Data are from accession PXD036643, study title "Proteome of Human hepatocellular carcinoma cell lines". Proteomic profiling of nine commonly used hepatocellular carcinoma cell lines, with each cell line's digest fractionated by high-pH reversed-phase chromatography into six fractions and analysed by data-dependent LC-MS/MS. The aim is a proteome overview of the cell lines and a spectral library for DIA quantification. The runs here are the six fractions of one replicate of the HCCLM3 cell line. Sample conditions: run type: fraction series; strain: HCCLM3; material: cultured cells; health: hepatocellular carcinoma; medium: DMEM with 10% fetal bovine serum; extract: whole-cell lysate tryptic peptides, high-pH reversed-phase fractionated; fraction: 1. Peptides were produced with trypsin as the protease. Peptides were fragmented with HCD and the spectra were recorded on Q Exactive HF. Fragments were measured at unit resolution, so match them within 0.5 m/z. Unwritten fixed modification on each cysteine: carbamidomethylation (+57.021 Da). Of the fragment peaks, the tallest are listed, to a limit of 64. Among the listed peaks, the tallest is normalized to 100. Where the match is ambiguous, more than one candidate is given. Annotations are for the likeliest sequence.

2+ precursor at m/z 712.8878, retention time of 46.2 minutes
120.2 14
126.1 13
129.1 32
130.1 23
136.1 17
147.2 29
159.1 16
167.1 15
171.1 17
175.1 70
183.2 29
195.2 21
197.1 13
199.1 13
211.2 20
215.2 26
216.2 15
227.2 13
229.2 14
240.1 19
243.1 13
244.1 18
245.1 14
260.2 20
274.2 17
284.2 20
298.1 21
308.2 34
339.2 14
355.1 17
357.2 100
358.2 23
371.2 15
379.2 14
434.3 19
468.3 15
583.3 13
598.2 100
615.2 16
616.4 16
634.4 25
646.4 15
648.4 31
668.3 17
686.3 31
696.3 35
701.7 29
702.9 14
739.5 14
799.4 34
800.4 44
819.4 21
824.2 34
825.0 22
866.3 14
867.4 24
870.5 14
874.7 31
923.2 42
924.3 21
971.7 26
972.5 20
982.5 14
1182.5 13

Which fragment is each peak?
120.2 -> imm. F, 129.1 -> y1-H2O, 147.2 -> y1, 171.1 -> b2, 243.1 -> y2-NH3, 260.2 -> y2, 308.2 -> b3, 339.2 -> y3-H2O, 357.2 -> y3, 358.2 -> y3 13C, 468.3 -> b4, 615.2 -> b5, 668.3 -> b6-H2O, 686.3 -> b6, 739.5 -> y7, 870.5 -> b8

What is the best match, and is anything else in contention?
LGHCFAPSVVPLK - very strong, 99%

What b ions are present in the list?
b2, b3, b4, b5, b6 and b8.

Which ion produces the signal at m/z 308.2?
m/z 308.2 is assigned as b3, that is, the first 3 residues (LGH), charge 1+.